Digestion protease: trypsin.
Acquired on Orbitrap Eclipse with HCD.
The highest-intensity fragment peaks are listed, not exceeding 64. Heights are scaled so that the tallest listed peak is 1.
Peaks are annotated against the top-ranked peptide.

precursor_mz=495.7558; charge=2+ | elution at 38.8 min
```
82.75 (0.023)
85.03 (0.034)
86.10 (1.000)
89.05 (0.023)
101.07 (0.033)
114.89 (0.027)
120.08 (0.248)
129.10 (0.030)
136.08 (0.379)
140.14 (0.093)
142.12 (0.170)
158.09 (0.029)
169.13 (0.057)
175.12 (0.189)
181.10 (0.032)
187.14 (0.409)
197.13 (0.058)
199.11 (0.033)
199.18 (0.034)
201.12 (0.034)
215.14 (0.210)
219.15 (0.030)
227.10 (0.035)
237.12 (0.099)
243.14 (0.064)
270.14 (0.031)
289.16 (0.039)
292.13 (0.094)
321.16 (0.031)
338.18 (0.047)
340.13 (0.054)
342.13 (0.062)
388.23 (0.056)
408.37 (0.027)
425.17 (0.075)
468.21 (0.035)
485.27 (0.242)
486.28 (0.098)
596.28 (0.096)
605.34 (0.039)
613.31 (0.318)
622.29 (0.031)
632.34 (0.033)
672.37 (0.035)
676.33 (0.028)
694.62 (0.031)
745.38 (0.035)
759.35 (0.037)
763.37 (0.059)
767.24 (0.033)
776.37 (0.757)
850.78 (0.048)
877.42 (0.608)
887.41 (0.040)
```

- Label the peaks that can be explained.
  86.10 = imm L/I, 101.07 = imm Q, 120.08 = imm F, 136.08 = imm Y, 158.09 = y1-NH3, 175.12 = y1, 187.14 = a2, 197.13 = b2-H2O, 215.14 = b2, 292.13 = int. YQ, 321.16 = y2-NH3, 338.18 = y2, 596.28 = y4-NH3, 613.31 = y4, 759.35 = y5-NH3, 776.37 = y5, 877.42 = y6

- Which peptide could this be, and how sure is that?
  ITYQFYR (99%)

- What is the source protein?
  Photosystem I reaction center subunit II-1, chloroplastic (psaD1, Q9S7H1), residues 148 to 154; it is shared, with other genes numbering 3.

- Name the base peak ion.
  The annotation at m/z 86.10 is imm L/I, which stands for the immonium ion of leucine or isoleucine.

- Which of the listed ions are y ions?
  y1, y2, y4, y5 and y6.

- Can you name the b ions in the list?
  b2.